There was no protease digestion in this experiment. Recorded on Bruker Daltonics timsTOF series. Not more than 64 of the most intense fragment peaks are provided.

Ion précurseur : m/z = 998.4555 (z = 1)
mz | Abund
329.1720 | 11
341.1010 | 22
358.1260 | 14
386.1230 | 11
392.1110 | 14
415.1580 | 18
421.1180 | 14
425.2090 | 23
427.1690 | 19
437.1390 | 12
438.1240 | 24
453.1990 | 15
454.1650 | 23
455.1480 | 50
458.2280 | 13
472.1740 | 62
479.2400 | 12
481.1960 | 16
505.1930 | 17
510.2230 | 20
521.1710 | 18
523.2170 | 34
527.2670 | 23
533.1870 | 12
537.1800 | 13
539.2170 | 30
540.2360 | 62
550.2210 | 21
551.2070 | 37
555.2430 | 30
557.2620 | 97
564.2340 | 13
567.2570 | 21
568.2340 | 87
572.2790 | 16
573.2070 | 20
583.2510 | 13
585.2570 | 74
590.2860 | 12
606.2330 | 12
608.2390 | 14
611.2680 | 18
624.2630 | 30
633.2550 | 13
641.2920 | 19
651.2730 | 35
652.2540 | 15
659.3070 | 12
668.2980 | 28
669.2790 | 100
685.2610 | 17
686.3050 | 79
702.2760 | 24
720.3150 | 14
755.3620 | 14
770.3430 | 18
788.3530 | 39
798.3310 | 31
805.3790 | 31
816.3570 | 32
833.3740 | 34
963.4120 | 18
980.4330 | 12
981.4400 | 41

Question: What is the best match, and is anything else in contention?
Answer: NENGGITFF
Confidence: very high, 99%
Could also be: none found

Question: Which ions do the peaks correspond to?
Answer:
358.1260 → b3
415.1580 → b4
454.1650 → b5-H2O
455.1480 → b5-NH3
472.1740 → b5
557.2620 → a6
567.2570 → b6-H2O
568.2340 → b6-NH3
585.2570 → b6
668.2980 → b7-H2O
669.2790 → b7-NH3
686.3050 → b7
755.3620 → y7
805.3790 → a8
816.3570 → b8-NH3
833.3740 → b8
980.4330 → precursor-H2O
981.4400 → precursor-NH3

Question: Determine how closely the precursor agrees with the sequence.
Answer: Taking 998.4578 as the calculated m/z, the error equals -2.3 ppm.

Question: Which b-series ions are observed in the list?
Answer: b3, b4, b5, b6, b7 and b8.